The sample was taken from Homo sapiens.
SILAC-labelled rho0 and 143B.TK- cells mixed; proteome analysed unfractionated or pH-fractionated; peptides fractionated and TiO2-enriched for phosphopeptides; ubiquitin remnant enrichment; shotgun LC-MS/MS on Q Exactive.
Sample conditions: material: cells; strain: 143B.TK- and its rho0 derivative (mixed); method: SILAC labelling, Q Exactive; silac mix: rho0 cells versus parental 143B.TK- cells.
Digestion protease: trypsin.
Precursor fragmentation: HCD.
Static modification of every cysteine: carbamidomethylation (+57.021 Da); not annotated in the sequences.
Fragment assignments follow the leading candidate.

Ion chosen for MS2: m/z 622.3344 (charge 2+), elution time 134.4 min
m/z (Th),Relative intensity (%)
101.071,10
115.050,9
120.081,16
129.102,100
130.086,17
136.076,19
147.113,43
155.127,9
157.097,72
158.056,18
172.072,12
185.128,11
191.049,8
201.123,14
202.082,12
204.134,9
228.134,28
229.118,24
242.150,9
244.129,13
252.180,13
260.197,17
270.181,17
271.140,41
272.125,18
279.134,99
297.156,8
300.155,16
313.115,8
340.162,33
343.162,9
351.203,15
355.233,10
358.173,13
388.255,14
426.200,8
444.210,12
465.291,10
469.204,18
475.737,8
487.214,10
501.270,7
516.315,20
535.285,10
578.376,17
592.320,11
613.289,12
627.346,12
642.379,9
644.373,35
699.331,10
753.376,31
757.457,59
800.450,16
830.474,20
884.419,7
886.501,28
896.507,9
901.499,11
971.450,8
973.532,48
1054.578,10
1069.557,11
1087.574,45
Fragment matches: 147.113 [y1 +K], 260.197 [y2 +L], 388.255 [y3 +Q], 516.315 [y4 +Q], 644.373 [y5 +Q], 757.457 [y6 +L], 886.501 [y7 +E], 973.532 [y8 +S], 1087.574 [y9 +N], 157.097 [b1 +[+43.0058]-L], 271.140 [b2 +N], 358.173 [b3 +S], 487.214 [b4 +E], 130.086 [y1-NH3], 627.346 [y5-NH3], 1069.557 [y9-H2O], 535.285 [y9-H2O++], 340.162 [b3-H2O], 469.204 [b4-H2O], 129.102 [a1], 202.082 [int. NS], 242.150 [int. LQ], 444.210 [int. NSEL], 101.071 [Imm-Q]
Hits:
- [+43.0058]-LNSELQQQLK (99%)
Precursor error: -2.1 ppm | Explained intensity: 53%